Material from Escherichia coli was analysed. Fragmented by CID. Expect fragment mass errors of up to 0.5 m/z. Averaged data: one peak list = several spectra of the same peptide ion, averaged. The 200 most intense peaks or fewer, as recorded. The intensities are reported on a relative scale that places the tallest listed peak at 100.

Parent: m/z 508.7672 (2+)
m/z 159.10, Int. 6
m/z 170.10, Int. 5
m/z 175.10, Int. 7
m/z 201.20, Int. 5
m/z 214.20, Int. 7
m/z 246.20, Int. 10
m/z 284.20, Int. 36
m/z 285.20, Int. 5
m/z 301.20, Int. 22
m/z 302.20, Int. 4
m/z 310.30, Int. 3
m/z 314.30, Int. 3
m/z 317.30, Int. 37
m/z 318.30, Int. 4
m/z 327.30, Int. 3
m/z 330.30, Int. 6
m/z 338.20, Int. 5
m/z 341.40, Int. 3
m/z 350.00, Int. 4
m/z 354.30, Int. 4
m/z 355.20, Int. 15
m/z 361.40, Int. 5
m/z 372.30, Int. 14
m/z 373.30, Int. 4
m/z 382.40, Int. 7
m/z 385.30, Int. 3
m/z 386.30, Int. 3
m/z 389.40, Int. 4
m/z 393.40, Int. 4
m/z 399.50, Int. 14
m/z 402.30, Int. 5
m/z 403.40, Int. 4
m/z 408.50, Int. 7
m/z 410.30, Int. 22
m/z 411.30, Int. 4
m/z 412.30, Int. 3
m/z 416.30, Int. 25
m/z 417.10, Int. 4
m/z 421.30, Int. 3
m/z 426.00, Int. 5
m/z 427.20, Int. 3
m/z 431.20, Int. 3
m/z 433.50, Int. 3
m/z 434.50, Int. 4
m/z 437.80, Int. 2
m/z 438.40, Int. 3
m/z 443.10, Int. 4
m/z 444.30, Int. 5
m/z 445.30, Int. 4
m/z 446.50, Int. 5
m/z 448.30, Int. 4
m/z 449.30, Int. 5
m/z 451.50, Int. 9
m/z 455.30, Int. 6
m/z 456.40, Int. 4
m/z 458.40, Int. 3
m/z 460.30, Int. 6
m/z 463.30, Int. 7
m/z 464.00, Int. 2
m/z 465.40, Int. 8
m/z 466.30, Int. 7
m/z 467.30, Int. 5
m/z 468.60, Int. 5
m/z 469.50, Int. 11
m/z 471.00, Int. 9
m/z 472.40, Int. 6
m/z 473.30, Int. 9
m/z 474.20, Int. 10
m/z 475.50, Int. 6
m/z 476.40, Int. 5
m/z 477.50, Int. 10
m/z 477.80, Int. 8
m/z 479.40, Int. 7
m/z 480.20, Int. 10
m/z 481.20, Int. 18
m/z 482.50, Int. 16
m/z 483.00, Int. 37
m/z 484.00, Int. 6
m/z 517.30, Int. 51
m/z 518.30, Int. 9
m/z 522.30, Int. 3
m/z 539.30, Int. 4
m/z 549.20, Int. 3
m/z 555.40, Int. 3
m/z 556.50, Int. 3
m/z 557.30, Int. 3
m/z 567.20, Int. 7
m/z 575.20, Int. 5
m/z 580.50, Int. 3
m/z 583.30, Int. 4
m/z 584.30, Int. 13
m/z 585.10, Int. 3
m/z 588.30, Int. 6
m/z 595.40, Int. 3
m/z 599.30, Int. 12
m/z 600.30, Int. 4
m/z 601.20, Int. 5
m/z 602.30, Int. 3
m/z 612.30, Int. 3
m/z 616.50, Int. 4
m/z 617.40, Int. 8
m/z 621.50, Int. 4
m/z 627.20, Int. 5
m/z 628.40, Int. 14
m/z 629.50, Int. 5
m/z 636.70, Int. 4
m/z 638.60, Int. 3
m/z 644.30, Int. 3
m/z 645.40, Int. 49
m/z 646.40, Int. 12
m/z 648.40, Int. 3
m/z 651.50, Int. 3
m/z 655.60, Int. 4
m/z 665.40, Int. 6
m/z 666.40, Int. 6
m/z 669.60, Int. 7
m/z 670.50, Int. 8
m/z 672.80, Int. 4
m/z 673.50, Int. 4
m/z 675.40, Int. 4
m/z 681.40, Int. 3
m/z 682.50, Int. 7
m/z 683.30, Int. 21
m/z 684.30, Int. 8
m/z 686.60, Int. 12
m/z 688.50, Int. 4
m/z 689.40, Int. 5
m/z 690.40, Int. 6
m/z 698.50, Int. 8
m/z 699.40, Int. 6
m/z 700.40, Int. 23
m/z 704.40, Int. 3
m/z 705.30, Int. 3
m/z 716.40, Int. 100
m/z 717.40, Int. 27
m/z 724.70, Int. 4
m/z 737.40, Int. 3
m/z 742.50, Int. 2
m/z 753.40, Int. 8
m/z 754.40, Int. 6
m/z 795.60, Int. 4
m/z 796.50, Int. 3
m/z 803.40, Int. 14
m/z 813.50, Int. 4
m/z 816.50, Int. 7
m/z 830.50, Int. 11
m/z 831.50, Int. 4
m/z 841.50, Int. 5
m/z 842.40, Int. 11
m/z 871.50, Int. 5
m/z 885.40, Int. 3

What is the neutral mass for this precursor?
Applying (m/z − 1.00728) × 2 yields 1015.520 Da.

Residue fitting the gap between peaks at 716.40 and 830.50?
It works out to 114.10, which fits asparagine (N) (residue mass 114.04).

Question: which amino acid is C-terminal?
Arginine (R).

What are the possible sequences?
1) WNAQTVAAR, probability 99%

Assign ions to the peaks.
y7 = 716.40, y5 = 517.30, y6 = 645.40, y3 = 317.30, b2-NH3 = 284.20, y7 iso1 = 717.40, y4 = 416.30, b6 = 700.40, b2 = 301.20, b6-NH3 = 683.30, b3-NH3 = 355.20, y6-NH3 = 628.40, b3 = 372.30, b5-NH3 = 584.30, y6 iso1 = 646.40, y8 = 830.50, b8 = 842.40, y2 = 246.20, y5 iso1 = 518.30, b7-H2O = 753.40, b6-NH3 iso1 = 684.30, y1 = 175.10, y6-NH3 iso1 = 629.50, y4 iso1 = 417.10, b3 iso1 = 373.30, y8 iso1 = 831.50, b5-H2O = 583.30

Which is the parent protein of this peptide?
Uncharacterized protein YhfK (yhfK, P45537), residues 271 to 279.

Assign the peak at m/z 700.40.
m/z 700.40 is labelled b6, which refers to the first 6 residues (WNAQTV), charge 1+.

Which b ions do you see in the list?
b2, b3, b6 and b8.

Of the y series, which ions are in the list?
y1, y2, y3, y4, y5, y6, y7 and y8.